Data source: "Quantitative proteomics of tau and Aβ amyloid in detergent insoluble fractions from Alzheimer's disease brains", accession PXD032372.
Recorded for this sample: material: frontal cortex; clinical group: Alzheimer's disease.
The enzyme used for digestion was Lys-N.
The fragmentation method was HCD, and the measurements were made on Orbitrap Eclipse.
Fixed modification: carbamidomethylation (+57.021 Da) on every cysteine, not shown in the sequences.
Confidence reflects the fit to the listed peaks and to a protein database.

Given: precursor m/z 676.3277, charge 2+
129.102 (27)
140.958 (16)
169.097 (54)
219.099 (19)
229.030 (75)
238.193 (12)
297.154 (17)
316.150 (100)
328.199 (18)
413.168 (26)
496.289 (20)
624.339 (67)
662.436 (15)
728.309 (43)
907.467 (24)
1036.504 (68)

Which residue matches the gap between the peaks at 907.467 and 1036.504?
Delta = 129.037; match: glutamate (E) (residue mass 129.043).

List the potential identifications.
{"KAQPAQPADEPAE": "confident, 99%"}

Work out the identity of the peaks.
169.097 internal-PA; 219.099 y2; 297.154 internal-AQP; 316.150 y3; 328.199 b3; 413.168 internal-PADE; 496.289 b5; 624.339 b6; 728.309 y7; 907.467 b9; 1036.504 b10

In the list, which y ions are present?
y2, y3 and y7.

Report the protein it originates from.
Proteasome subunit alpha type-1 (PSMA1, P25786), residues 243 to 255.

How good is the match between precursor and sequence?
Against the calculated m/z of 676.3281, the error is -0.5 ppm.